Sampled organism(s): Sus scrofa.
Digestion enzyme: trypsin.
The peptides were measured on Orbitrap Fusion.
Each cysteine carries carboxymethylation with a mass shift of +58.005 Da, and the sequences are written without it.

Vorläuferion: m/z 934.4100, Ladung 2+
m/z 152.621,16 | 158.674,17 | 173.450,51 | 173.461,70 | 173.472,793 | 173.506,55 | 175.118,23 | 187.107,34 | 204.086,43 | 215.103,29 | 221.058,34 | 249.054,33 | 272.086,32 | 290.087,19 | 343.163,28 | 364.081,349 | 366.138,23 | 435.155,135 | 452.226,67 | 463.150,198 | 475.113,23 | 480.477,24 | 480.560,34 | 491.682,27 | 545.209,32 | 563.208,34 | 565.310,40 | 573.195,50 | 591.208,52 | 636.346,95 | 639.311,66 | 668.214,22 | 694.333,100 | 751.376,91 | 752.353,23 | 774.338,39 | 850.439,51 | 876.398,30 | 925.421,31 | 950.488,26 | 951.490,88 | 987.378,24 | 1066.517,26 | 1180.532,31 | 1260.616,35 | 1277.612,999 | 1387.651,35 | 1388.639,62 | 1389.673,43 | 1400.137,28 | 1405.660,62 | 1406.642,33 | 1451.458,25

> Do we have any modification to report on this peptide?
No, none.

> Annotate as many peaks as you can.
175.118: y(1) | 452.226: y(3) | 565.310: y(4) | 636.346: y(5) | 751.376: y(6) | 850.439: y(7) | 951.490: y(8) | 1066.517: y(9) | 1277.612: y(11) | 639.311: y(11) 2+ | 1405.660: y(12) | 249.054: b(2) | 364.081: b(3) | 463.150: b(4) | 591.208: b(5) | 1387.651: y(12)-H2O | 1388.639: y(12)-NH3 | 694.333: y(12)-H2O 2+ | 573.195: b(5)-H2O | 221.058: a(2) | 435.155: a(4) | 187.107: internal DV-CO | 215.103: internal DV | 343.163: internal DVQ

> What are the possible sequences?
- SCDVQPNDTVDALYNR | 99%

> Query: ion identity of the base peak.
The ion y(11) accounts for m/z 1277.612: the last 11 residues (PNDTVDALYNR), charge 1+.

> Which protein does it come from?
formyltetrahydrofolate dehydrogenase (A0A480RJA2), residues 173 to 188 (shared; other genes: 6).

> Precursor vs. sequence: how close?
The theoretical m/z is 934.4100, which gives an error of 0.0 ppm.

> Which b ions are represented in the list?
b2, b3, b4 and b5.